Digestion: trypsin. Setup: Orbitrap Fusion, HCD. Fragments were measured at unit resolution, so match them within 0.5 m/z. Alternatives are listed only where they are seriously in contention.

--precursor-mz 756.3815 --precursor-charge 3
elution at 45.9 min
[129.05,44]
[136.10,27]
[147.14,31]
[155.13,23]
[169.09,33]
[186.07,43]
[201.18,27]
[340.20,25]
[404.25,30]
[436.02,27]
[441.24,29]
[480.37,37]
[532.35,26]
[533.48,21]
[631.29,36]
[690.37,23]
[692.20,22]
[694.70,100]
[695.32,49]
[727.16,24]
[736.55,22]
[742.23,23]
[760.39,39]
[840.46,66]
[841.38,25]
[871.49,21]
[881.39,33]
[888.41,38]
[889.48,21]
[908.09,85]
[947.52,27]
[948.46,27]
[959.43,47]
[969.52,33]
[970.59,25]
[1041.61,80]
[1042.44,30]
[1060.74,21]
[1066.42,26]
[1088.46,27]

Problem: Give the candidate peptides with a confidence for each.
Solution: ANPGIHFDVDLEAQEVKAGEK - firm, 99%

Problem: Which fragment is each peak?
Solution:
147.14 y1
404.25 y4
532.35 y5
631.29 y6
760.39 y7
888.41 y8
959.43 y9
480.37 y9++
1088.46 y10
908.09 y16++
1041.61 y19++
694.70 y19+++
186.07 b2
340.20 b4
1066.42 b10
690.37 b13++
129.05 y1-H2O
871.49 y8-NH3
889.48 y8 13C

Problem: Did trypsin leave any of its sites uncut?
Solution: 1, located after K17.